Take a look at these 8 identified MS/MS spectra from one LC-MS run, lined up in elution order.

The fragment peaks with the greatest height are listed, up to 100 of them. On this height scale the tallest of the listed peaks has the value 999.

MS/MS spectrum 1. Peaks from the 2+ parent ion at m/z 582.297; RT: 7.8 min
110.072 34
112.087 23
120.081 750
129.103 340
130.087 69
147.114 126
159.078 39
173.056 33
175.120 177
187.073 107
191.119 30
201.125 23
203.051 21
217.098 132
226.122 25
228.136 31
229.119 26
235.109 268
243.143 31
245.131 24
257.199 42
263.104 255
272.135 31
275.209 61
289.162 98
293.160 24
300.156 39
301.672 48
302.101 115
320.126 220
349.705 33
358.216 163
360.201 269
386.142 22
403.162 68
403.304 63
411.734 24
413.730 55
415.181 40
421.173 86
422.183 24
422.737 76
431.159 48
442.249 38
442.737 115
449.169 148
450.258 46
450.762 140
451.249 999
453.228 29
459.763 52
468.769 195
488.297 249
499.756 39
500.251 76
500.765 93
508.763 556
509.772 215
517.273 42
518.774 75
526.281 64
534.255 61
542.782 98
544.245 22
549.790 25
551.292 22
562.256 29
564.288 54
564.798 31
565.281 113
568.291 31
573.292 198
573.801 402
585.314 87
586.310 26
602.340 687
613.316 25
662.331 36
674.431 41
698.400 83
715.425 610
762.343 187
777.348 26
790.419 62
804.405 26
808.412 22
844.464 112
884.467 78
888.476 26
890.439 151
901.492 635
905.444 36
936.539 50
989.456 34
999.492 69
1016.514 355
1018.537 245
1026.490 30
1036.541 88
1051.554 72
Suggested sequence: FDGELNKANR, 99%
Formula: C49H78N16O17; Monoisotopic mass: 1162.5731 Da
Matched peaks:
immonium R-NH3	112.09
immonium F	120.08
internal-GE-CO	159.08
internal-DG	173.06
y(1)	175.12
internal-GE	187.07
internal-LN	228.14
a(2)	235.11
b(2)	263.10
y(2)-NH3	272.14
y(2)	289.16
y(5)-NH3++	293.16
internal-GEL	300.16
y(5)++	301.67
internal-DGE	302.10
b(3)	320.13
y(6)-NH3++	349.71
y(6)++	358.22
y(3)	360.20
y(7)-H2O++	413.73
internal-DGEL	415.18
a(4)	421.17
y(7)++	422.74
b(4)-H2O	431.16
y(8)-NH3++	442.74
b(4)	449.17
y(8)++	451.25
y(4)	488.30
y(9)-H2O++	499.76
y(9)-NH3++	500.25
y(9)++	508.76
a(5)	534.26
b(5)-H2O	544.25
b(5)	562.26
p-H2O++	573.29
y(5)-NH3	585.31
y(5)	602.34
y(6)-NH3	698.40
y(6)	715.43
y(7)	844.46
y(8)-NH3	884.47
y(8)	901.49
y(9)-NH3	999.49
y(9)	1016.51

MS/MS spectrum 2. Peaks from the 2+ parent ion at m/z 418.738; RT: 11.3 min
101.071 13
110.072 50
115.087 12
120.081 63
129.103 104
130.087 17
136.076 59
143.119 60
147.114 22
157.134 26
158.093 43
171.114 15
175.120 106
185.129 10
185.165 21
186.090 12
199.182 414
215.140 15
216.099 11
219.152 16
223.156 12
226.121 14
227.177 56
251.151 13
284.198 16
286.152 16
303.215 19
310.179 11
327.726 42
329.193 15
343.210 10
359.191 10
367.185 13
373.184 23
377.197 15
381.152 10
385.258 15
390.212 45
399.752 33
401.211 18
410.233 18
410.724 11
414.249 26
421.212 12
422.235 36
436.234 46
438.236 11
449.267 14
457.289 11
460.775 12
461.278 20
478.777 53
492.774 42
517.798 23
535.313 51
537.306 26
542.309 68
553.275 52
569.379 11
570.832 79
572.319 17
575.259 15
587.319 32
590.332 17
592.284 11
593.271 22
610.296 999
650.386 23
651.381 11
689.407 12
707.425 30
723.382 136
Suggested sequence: LIGYSQR, 99%
Formula: C37H61N11O11; Monoisotopic mass: 835.4552 Da
Matched peaks:
immonium Q	101.07
immonium Y	136.08
internal-IG-CO	143.12
y(1)-NH3	158.09
internal-IG	171.11
y(1)	175.12
a(2)	199.18
internal-SQ	216.10
b(2)	227.18
b(3)	284.20
y(2)-NH3	286.15
y(3)-NH3	373.18
y(3)	390.21
internal-IGYS	421.21
y(4)	553.28
y(5)-H2O	592.28
y(5)-NH3	593.27
y(5)	610.30
y(6)	723.38

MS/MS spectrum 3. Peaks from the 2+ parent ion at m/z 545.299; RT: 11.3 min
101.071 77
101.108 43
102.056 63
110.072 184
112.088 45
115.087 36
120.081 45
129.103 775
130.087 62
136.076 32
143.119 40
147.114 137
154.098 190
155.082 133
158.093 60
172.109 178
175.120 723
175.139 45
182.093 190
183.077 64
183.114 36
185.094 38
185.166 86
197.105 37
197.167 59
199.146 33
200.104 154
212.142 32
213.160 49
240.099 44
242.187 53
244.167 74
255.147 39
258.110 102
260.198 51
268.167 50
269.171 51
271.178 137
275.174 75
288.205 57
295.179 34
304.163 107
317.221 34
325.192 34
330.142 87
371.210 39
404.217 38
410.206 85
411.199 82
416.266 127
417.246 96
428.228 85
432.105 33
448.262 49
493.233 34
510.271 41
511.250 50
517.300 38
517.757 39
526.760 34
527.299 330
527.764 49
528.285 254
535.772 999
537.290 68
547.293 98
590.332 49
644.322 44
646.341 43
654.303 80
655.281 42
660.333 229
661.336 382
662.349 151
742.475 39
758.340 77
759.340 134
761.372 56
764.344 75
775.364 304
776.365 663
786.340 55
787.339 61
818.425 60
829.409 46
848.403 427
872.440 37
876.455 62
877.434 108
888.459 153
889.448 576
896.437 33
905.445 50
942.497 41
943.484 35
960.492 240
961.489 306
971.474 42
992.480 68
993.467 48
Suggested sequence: KLSDELEGAK, 90%
Formula: C46H80N12O18; Monoisotopic mass: 1088.5714 Da
Matched peaks:
a(1)	101.11
immonium E	102.06
y(1)-H2O	129.10
y(1)-NH3	130.09
y(1)	147.11
b(2)	242.19
y(3)	275.17
y(4)	404.22
y(5)	517.30
y(6)	646.34
y(7)	761.37
y(8)	848.40
b(8)	872.44
b(9)	943.48
y(9)	961.49

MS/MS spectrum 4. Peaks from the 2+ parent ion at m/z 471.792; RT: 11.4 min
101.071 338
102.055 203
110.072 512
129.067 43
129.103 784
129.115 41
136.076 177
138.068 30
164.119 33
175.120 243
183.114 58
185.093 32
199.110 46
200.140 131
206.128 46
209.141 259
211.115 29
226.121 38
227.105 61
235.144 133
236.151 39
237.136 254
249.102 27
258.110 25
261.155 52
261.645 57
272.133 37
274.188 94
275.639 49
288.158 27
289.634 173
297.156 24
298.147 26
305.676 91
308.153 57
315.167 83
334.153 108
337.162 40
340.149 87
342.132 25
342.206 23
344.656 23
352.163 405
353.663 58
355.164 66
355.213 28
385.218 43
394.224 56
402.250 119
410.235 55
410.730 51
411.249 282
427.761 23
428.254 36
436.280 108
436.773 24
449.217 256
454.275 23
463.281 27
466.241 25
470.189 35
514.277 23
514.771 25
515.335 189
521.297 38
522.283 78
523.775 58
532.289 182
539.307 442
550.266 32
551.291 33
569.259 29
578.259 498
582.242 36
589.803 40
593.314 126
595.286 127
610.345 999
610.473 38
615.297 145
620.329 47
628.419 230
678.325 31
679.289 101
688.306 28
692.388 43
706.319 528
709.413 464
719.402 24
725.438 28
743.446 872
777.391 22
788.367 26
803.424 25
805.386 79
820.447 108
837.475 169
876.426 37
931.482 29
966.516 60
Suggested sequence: AKDLLLNR, 99%
Formula: C41H75N13O12; Monoisotopic mass: 941.5658 Da
Matched peaks:
immonium R	129.12
y(1)	175.12
b(2)-NH3	183.11
b(2)	200.14
y(2)-NH3	272.13
b(3)-H2O	297.16
b(3)-NH3	298.15
b(3)	315.17
y(3)-NH3	385.22
y(3)	402.25
y(7)-NH3++	427.76
b(4)	428.25
y(7)++	436.28
p-NH3++	463.28
y(4)	515.34
y(5)	628.42
y(6)-H2O	725.44
y(6)	743.45
Probably co-isolated: HVDPEQVAQHVR, 3+, precursor 472.25. Ions: b(2) 237.14, y(2) 274.19, b(3) 352.16, y(3) 411.25, b(4) 449.22, y(4) 539.31, b(5) 578.26, y(5) 610.35, b(6) 706.32, y(6) 709.41, b(7) 805.39, y(7) 837.48, b(8) 876.43, y(8) 966.52

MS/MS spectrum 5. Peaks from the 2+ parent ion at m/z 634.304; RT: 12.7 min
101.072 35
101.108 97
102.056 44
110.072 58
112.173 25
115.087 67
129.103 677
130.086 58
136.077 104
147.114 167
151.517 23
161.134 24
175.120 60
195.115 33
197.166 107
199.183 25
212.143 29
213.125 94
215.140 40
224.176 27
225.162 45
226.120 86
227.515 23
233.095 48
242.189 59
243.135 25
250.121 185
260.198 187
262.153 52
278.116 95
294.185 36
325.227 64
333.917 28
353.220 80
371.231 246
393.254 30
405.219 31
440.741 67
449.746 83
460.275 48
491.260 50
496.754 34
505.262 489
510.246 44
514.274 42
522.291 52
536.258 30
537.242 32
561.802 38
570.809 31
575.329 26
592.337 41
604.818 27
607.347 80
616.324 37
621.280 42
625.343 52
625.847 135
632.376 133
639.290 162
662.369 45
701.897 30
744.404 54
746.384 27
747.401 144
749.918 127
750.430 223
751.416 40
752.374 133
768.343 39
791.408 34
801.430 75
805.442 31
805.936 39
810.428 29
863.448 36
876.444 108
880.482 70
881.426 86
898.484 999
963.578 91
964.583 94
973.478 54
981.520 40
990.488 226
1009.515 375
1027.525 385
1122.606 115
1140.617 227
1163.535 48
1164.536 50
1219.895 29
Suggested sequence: NYNEDGTLVSR, 90%
Formula: C52H82N16O21; Monoisotopic mass: 1266.5840 Da
Matched peaks:
immonium E	102.06
immonium Y	136.08
y(1)	175.12
a(2)	250.12
y(2)	262.15
b(2)	278.12
y(6)	632.38
y(7)	747.40
y(8)	876.44
y(9)	990.49
Probably co-isolated: KIEPGHFAEIK, 2+, precursor 634.86. Ions: y(1) 147.11, b(2) 242.19, y(2) 260.20, b(3) 371.23, y(5) 607.35, b(6) 662.37, y(6) 744.40, y(7) 801.43, y(8) 898.48, b(9) 1009.52, y(9) 1027.53, b(10) 1122.61, y(10) 1140.62

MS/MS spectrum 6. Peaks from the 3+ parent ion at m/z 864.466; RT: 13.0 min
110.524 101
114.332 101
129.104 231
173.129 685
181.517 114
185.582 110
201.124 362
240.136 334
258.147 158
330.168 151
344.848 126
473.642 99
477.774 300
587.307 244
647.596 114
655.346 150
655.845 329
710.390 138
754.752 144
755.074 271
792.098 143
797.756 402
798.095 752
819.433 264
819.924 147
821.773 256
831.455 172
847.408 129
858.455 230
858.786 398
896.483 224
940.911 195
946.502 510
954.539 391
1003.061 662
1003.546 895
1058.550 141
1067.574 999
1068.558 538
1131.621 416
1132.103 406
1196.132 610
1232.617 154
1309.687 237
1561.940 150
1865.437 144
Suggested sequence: TVEKEITERPVPEEPAAERPVSK, 90%
Formula: C112H187N31O39; Monoisotopic mass: 2590.3602 Da
Matched peaks:
y(1)-H2O	129.10
a(2)	173.13
b(2)	201.12
internal-PAA	240.14
internal-EK	258.15
b(3)	330.17
y(9)++	477.77
b(5)	587.31
y(12)++	655.35
y(21)+++	797.76
y(21)+++ isotope	798.10
b(14)++	819.43
y(15)++	831.46
p-H2O+++	858.46
p-NH3+++	858.79
y(17)++	946.50
y(9)	954.54
y(18)++	1003.06
y(19)-H2O++	1058.55
y(19)++	1067.57
b(9)-H2O	1068.56
y(20)++	1131.62
y(21)++	1196.13
y(12)	1309.69

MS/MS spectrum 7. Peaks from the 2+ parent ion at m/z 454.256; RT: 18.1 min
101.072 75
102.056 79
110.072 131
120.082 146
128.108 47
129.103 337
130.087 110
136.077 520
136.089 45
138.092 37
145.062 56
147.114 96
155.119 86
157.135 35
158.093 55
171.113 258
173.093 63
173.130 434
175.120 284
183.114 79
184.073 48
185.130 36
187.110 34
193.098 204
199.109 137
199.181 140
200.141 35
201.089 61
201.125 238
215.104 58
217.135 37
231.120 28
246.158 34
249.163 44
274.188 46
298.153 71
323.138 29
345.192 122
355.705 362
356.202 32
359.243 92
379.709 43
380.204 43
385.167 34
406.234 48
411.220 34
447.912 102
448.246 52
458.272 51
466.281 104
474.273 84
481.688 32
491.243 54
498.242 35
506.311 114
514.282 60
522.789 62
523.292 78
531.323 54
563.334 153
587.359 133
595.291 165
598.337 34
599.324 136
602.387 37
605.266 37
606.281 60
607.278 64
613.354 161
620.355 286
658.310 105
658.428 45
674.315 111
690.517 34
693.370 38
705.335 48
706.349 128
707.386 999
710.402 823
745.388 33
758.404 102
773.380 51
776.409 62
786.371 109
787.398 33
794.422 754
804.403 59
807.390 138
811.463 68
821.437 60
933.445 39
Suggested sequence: LSSGGFLAR, 99%
Formula: C40H66N12O12; Monoisotopic mass: 906.4923 Da
Matched peaks:
immonium F	120.08
y(1)-NH3	158.09
a(2)	173.13
y(1)	175.12
b(2)-H2O	183.11
b(2)	201.13
y(2)	246.16
y(7)-H2O++	345.19
y(3)	359.24
y(4)	506.31
y(5)	563.33
y(6)	620.36
y(7)	707.39
y(8)-H2O	776.41
y(8)	794.42

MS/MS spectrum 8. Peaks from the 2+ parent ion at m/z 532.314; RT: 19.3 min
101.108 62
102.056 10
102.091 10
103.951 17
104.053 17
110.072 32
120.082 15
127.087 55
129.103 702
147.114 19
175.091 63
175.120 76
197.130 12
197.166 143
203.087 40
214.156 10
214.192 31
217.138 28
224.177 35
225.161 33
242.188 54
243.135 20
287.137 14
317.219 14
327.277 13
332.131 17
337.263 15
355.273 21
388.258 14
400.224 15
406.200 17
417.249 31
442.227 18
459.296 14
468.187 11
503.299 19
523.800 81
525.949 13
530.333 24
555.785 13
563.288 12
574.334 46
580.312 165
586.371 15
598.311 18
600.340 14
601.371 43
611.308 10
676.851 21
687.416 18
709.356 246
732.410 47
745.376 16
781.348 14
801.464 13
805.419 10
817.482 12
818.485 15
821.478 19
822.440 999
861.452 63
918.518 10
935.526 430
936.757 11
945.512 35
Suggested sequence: KILEYLER, 99%
Formula: C49H82N12O14; Monoisotopic mass: 1062.6073 Da
Matched peaks:
a(1)	101.11
immonium E	102.06
y(1)	175.12
a(2)	214.19
b(2)-H2O	224.18
b(2)-NH3	225.16
b(2)	242.19
internal-LE	243.14
y(2)-NH3	287.14
a(3)	327.28
b(3)-H2O	337.26
b(3)	355.27
y(3)-NH3	400.22
internal-LEY	406.20
y(3)	417.25
p-NH3++	523.80
y(4)-NH3	563.29
y(4)	580.31
y(5)	709.36
y(6)-NH3	805.42
y(6)	822.44
y(7)	935.53
Probably co-isolated: AMEMAAAAGLK, 2+, precursor 532.27. Ions: y(1) 147.11, b(2) 203.09, y(3) 317.22, b(3) 332.13, y(4) 388.26, y(5) 459.30, y(6) 530.33, y(7) 601.37, y(8) 732.41, y(9) 861.45

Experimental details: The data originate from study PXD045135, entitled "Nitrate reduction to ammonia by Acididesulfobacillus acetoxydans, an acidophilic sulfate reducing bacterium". Biological source: Acididesulfobacillus acetoxydans. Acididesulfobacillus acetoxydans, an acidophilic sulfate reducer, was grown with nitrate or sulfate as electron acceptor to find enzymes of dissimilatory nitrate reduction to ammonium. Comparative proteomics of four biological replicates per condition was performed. Sample conditions: strain: DSM 29876; material: cells; medium: anoxic basal medium with glycerol and yeast extract; time: mid-exponential phase; treatment: nitrate as electron acceptor (20 mM nitrate). Peptides were generated by digestion with trypsin. Mass spectrometer Orbitrap Exploris 480, fragmentation HCD.